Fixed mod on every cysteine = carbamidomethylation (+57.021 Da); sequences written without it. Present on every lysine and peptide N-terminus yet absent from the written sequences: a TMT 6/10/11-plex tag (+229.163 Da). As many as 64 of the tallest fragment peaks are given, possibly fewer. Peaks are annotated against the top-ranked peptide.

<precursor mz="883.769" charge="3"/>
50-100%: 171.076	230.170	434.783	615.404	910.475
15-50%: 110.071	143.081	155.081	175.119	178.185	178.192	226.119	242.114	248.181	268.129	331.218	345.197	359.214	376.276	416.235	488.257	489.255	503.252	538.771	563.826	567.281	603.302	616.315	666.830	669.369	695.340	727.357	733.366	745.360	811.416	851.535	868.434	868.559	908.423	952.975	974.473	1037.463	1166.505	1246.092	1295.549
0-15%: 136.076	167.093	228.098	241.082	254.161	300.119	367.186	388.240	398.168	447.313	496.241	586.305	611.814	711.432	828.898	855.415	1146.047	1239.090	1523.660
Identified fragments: y1 +K at 376.276; y2 +A at 447.313; y4 +PA at 615.404; y6 +PR at 868.559; y6^2 at 434.783; y8^2 +EE at 563.826; y14^2 at 952.975; y17^2 +EQE at 1146.047; b1 +E at 359.214; b2 +E at 488.257; b3 +Q at 616.315; b4 +E at 745.360; b5 +Y at 908.423; b6 +E at 1037.463; b7 +E at 1166.505; b8 +E at 1295.549; b10 +VE at 1523.660; y6-NH3 at 851.535; y10-NH3^2 at 669.369; a1 at 331.218; Imm-Y at 136.076; whole tag at 230.170
Proposed peptides:
* EEQEYEEEVEEEPRPAAK (prob. 0.99)
Modifications: only the fixed ones
Chemical formula: C108[13C]8H179N25[15N]2O43
Share of listed intensity explained: 37%
Bond coverage: 13 of 17
From protein: Band 4.1-like protein 2 (EPB41L2, O43491)
Location: 769-786
Protein's organism: Homo sapiens
Stretches of unproven order: V9-E10, P13-R14, P15-A16

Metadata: Derived from Homo sapiens. Digestion: trypsin. The measurements used Q Exactive as the mass spectrometer and HCD for fragmentation.